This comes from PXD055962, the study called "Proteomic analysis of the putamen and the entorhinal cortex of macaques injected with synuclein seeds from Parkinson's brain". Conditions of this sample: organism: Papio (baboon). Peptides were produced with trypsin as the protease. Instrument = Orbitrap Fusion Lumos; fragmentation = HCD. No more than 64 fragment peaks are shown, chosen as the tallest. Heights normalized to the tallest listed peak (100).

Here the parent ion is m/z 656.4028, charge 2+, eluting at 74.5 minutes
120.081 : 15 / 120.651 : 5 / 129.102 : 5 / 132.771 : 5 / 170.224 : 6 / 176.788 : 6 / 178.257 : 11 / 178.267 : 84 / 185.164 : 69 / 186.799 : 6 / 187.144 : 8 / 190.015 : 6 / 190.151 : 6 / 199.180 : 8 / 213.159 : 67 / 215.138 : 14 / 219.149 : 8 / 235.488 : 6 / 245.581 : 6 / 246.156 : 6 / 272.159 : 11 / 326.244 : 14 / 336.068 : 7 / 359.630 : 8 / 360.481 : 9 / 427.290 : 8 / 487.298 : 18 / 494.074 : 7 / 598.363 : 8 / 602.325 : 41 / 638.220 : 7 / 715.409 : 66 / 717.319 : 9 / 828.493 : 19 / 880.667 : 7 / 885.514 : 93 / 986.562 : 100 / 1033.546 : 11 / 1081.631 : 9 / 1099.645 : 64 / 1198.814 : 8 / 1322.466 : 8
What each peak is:
y2 +AR: 246.156
y4 +LQ: 487.298
y5 +D: 602.325
y6 +L: 715.409
y7 +L: 828.493
y8 +G: 885.514
y9 +T: 986.562
y10 +L: 1099.645
b2 +VL: 213.159
b3 +L: 326.244
b4 +T: 427.290
y10-H2O: 1081.631
a2: 185.164
internal-LT-CO: 187.144
internal-LT: 215.138
internal-LTG: 272.159
Peptide call: VLLTGLLDLQAR (99%)
PTMs: none
Precursor mass error: -0.9 ppm
Backbone bonds with an ion: 8 of 11
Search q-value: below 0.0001
Neutral mass: 1310.791 Da
Residues whose order the peaks leave open: V1-L2, L9-Q10, A11-R12